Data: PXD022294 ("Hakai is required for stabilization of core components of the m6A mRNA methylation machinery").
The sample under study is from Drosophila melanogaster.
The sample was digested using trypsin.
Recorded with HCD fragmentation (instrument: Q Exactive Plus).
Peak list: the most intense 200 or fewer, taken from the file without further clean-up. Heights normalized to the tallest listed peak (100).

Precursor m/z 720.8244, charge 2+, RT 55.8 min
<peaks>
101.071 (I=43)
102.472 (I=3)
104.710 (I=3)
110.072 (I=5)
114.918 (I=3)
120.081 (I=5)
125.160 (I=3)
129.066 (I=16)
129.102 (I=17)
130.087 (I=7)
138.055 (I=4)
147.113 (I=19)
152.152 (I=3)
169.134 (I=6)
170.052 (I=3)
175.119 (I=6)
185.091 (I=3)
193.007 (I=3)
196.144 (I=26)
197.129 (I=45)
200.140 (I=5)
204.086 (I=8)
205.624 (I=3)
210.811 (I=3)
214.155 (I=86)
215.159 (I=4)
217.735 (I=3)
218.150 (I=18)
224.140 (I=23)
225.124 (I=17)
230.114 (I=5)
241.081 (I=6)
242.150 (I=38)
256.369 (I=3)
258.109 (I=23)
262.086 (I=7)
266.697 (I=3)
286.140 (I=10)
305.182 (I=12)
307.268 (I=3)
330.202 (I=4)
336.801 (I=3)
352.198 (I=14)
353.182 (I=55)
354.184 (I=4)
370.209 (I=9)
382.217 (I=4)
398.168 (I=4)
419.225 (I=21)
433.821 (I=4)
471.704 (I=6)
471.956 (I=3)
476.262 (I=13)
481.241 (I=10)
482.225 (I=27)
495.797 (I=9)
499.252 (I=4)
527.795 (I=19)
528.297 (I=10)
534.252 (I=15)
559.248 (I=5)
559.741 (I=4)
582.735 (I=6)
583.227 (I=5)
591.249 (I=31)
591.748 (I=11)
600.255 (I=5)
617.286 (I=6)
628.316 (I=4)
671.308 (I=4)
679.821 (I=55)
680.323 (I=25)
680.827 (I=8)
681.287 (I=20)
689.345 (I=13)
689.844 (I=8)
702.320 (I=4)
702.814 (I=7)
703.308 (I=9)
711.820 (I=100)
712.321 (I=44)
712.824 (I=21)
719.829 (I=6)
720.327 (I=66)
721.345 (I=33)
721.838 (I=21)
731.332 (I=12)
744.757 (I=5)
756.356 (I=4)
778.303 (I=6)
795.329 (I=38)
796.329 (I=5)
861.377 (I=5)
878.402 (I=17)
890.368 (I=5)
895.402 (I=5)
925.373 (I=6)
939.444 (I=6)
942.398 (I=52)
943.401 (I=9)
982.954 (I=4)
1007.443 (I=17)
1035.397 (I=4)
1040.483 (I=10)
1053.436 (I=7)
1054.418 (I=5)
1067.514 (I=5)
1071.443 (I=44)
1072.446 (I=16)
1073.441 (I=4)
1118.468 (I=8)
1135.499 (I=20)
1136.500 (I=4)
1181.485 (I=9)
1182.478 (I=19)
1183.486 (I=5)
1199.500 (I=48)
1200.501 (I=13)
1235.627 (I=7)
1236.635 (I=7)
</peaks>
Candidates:
#1 QIQEFNM(ox)DNSAK [high, 99%]
Chemical formula: C59H93N17O23S
Calculated mass: 1439.6351 Da
Intensity explained: 65%
Cleavages seen: 10 of 11
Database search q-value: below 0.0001
Source protein: Chromatin-remodeling complex ATPase chain Iswi (Iswi, Q24368)
Location: 489-500
Measured neutral mass: 1439.634 Da
Order taken from the database: Q1-I2
What each peak is:
101.07	a1
120.08	imm F
129.10	y1-H2O
130.09	y1-NH3
147.11	y1
200.14	y2-H2O
214.16	a2
215.16	a2 M+1
218.15	y2
224.14	b2-H2O
225.12	b2-NH3
230.11	int QE-CO
242.15	b2
258.11	int QE
262.09	int NM(ox)
305.18	y3
352.20	b3-H2O
353.18	b3-NH3
354.18	b3-NH3 M+1
370.21	b3
398.17	y7++
419.23	y4
471.70	y8++
481.24	b4-H2O
482.23	b4-NH3
499.25	b4
534.25	y5
591.25	y10-H2O++
591.75	y10-H2O++ M+1
600.26	y10++
617.29	y6-CH4SO
628.32	b5-H2O
681.29	y6
711.82	prec-H2O++
712.32	prec-H2O++ M+1
712.82	prec-H2O++ M+2
731.33	y7-CH4SO
778.30	y7-NH3
795.33	y7
796.33	y7 M+1
878.40	y8-CH4SO
890.37	b7-NH3
925.37	y8-NH3
942.40	y8
943.40	y8 M+1
1007.44	y9-CH4SO
1053.44	y9-H2O
1054.42	y9-NH3
1071.44	y9
1072.45	y9 M+1
1073.44	y9 M+2
1135.50	y10-CH4SO
1136.50	y10-CH4SO M+1
1181.49	y10-H2O
1182.48	y10-NH3
1183.49	y10-NH3 M+1
1199.50	y10
1200.50	y10 M+1